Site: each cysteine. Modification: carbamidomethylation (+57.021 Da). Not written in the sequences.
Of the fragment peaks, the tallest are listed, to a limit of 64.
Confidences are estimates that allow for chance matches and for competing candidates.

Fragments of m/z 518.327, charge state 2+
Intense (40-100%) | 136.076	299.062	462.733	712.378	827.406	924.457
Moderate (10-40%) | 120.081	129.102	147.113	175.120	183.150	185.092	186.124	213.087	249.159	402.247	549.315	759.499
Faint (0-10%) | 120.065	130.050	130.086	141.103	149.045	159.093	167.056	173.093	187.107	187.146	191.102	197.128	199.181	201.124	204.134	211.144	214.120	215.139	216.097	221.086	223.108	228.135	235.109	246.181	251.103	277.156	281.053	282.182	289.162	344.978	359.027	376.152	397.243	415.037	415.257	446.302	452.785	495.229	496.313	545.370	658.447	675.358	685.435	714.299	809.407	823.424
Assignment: LYTLVTVVK
Probability correct: 99%
PTMs: none; Formula: C50H86N10O13; Explained intensity: 22%; Bonds covered: 6 of 8; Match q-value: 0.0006; Observed mass: 1034.639 Da; Residues whose order the peaks leave open: L1-Y2, T6-V7
Fragment ions:
y(1)-H2O 129.10
y(1)-NH3 130.09
imm Y 136.08
y(1) 147.11
y(4)-NH3++ 215.14
y(2) 246.18
a(2) 249.16
b(2) 277.16
y(4) 446.30
y(8)-H2O++ 452.79
y(5) 545.37
y(6) 658.45
y(7) 759.50
Probable second peptide in the scan: IPDYFLNR [z=2] - y(1) 175.12, b(2) 211.14, y(2) 289.16, y(3) 402.25, y(4) 549.32, y(5) 712.38, y(6) 827.41, y(7) 924.46

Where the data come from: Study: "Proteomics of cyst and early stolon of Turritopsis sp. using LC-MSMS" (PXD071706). Conditions of this sample: organism: Turritopsis sp; material: cyst; treatment: mechanical injury. Peptides were produced with trypsin as the protease. The peptide ions were fragmented by HCD; the mass spectrometer was LTQ Orbitrap.